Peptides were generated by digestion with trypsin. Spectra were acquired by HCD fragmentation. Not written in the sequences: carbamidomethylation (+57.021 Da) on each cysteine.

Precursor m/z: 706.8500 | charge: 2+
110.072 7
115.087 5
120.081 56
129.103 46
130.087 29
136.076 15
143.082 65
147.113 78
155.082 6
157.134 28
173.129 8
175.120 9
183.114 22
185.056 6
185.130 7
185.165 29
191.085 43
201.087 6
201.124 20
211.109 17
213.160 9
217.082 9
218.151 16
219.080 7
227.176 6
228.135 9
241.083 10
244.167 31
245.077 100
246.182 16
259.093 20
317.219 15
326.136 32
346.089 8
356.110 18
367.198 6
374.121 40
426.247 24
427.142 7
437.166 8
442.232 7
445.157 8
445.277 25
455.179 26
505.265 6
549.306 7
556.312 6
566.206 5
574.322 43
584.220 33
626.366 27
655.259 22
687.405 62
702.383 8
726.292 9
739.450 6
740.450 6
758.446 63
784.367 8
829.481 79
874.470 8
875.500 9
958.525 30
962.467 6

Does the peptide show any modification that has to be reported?
Yes. Modification list: cyclisation to pyroglutamate on the N-terminus.

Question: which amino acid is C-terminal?
Lysine (K).

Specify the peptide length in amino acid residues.
It contains 13 residues.

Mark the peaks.
147.113 (y1 +K); 246.182 (y2 +V); 317.219 (y3 +A); 445.277 (y4 +Q); 574.322 (y5 +E); 687.405 (y6 +L); 758.446 (y7 +A); 829.481 (y8 +A); 958.525 (y9 +E); 211.109 (b2 +(pyro)-QV); 326.136 (b3 +D); 455.179 (b4 +E); 584.220 (b5 +E); 655.259 (b6 +A); 726.292 (b7 +A); 129.103 (y1-18); 130.087 (y1-17); 556.312 (y5-18); 437.166 (b4-18); 566.206 (b5-18); 183.114 (a2); 115.087 (internal AA-28); 143.082 (internal AA); 157.134 (internal AL-28); 185.130 (internal AL); 201.087 (internal EA); 217.082 (internal DE-28); 241.083 (internal EE-18); 245.077 (internal DE); 259.093 (internal EE); 356.110 (internal DEE-18); 374.121 (internal DEE); 442.232 (internal ALEQ); 445.157 (internal DEEA)

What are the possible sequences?
(pyro)-QVDEEAALEQAVK
Reliability: almost certain, 99%
Lower-ranked matches: none